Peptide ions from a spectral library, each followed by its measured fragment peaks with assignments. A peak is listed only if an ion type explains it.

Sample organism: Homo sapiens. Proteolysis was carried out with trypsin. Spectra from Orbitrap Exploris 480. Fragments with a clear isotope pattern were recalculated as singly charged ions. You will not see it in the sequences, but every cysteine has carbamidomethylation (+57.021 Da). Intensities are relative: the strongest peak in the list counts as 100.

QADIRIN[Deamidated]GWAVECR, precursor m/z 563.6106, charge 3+
143.12 11 int AV-CO
158.09 6 y1-NH3
159.09 62 immonium W
171.11 7 int AV
172.11 6 a2
175.12 16 y1
182.09 8 b2-H2O
183.08 6 b2-NH3
283.66 6 b5-H2O++
297.12 10 b3-H2O
318.12 8 y2-NH3
335.15 35 y2
349.20 6 b6++
385.22 8 int DIR
464.19 37 y3
498.30 18 int DIRI
554.78 6 b10-H2O++
567.29 11 b5-NH3
634.30 62 y5
794.42 100 b7-H2O
852.42 40 b8-NH3
877.40 87 y7
992.43 10 y8
1038.50 14 b9-NH3
1109.54 8 b10-NH3
1261.61 11 y10
1374.69 59 y11
1489.72 37 y12
1560.76 17 y13
Certainty: secure, 99%